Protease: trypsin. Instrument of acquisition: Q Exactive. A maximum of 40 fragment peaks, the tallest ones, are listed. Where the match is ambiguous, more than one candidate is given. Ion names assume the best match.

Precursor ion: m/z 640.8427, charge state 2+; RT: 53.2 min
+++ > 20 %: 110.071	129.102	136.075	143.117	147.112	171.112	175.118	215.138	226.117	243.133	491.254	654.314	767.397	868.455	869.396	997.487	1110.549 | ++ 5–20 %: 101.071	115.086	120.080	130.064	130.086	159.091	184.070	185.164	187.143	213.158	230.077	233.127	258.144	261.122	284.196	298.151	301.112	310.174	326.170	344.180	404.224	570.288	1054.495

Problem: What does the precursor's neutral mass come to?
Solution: (m/z − 1.00728) × 2 = 1279.671 Da.

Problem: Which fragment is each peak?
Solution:
- 175.118: y1
- 404.224: y4
- 491.254: y5
- 654.314: y6
- 767.397: y7
- 868.455: y8
- 997.487: y9
- 171.112: b2
- 284.196: b3
- 143.117: a2
- 185.164: VL-CO internal
- 187.143: TL-CO internal
- 213.158: VL internal
- 215.138: TL internal
- 243.133: LE internal
- 326.170: LET-H2O internal
- 344.180: LET internal
- 136.075: imm(Y)

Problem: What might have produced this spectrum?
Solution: AVLETLYSTGAR
Confidence in the match: confident

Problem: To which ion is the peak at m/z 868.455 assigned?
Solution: Peak m/z 868.455 -> y8: the last 8 residues (TLYSTGAR), charge 1+.